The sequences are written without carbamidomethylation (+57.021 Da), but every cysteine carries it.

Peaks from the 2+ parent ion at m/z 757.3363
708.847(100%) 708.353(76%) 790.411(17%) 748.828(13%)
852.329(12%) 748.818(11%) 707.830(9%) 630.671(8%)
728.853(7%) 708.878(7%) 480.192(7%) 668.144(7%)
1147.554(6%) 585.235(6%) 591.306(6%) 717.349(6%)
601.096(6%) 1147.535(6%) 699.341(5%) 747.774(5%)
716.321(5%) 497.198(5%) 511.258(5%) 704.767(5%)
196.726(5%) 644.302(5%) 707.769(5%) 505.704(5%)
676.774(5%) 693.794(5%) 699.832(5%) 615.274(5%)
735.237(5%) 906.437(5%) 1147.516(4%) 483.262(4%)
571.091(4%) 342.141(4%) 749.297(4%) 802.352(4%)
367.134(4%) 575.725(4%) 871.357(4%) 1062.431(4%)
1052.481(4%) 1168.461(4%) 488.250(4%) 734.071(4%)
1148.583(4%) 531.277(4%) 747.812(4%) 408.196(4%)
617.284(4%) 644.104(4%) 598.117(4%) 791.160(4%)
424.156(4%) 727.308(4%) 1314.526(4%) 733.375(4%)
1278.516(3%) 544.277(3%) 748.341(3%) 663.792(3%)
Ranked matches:
  KAS[Phospho]GGQDGAASSAGAAK (0.99)
Elemental formula: C56H97N20O27P | Calculated mass: 1512.6570 Da | Mass error: +0.7 ppm | Share of listed intensity explained: 34% | Backbone bonds with an ion: 9 of 16 | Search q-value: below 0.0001 | Source protein: Nucleolar pre-ribosomal-associated protein 1 (URB1, O60287) | Position in protein: 7-23 | Taxon: Homo sapiens | Measured neutral mass: 1512.658 Da
Fragment ions: y7 (591.306); y9 (733.375); y10 (790.411); y14 (1147.535); y15 (1314.526); b3 (367.134); b4 (424.156); b9 (852.329); b11^2 (505.704); b13 (1168.461); y16-H3PO4^2 (644.302); b6-H3PO4 (511.258); b13-H2O^2 (575.725); b15-H2O (1278.516); prec-H3PO4^2 (708.353); prec-H2O^2 (748.341); prec-NH3^2 (748.818)

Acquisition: Biological source: Homo sapiens. Conditions of this sample: strain: HEK293T; material: cell lysate; extract: TiO2 phosphopeptide enrichment. The digesting enzyme was trypsin.